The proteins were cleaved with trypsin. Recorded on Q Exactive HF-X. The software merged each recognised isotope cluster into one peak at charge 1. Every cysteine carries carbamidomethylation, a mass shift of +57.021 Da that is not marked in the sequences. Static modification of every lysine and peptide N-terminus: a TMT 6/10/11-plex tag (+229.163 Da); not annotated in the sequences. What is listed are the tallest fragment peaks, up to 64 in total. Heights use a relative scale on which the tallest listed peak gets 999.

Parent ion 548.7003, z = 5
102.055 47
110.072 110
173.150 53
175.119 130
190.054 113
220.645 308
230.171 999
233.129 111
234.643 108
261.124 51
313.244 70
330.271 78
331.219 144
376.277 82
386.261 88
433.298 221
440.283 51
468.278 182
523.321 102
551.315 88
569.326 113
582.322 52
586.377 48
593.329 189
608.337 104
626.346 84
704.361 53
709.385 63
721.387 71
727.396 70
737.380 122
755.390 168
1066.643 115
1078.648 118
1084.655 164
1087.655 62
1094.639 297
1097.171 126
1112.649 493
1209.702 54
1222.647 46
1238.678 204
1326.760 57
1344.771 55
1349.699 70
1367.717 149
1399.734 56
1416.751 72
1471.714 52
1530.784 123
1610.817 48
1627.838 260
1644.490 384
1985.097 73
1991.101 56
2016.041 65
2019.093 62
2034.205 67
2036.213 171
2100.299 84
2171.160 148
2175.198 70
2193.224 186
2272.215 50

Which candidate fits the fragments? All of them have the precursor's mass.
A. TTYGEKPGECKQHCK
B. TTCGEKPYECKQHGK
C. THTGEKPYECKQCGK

C, THTGEKPYECKQCGK.

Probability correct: 0.99
Assignments:
m/z 230.171: intact tag
m/z 1112.649: b6+
m/z 1094.639: b6-H2O+
m/z 1627.838: y9+
m/z 433.298: y2+
m/z 1238.678: y6+
m/z 593.329: y3+
m/z 468.278: b2+
m/z 755.390: b5+
m/z 1084.655: a6+
m/z 1367.717: y7+
m/z 2171.160: y12+
m/z 331.219: b1+
m/z 1530.784: y8+
m/z 737.380: b5-H2O+
m/z 1078.648: y5+
m/z 569.326: b3+
m/z 233.129: internal PY-CO
m/z 110.072: immonium H
m/z 234.643: b2++
m/z 608.337: b4-H2O+
m/z 551.315: b3-H2O+
m/z 626.346: b4+
m/z 376.277: y1+
m/z 1985.097: y10+
m/z 721.387: y4+
m/z 1349.699: y7-H2O+
m/z 727.396: a5+
m/z 2019.093: b11+
m/z 1991.101: a11+
m/z 1209.702: b7+
m/z 704.361: y4-NH3+
m/z 440.283: a2+
m/z 261.124: internal PY
m/z 2272.215: y13+
m/z 1610.817: y9-NH3+
m/z 102.055: immonium E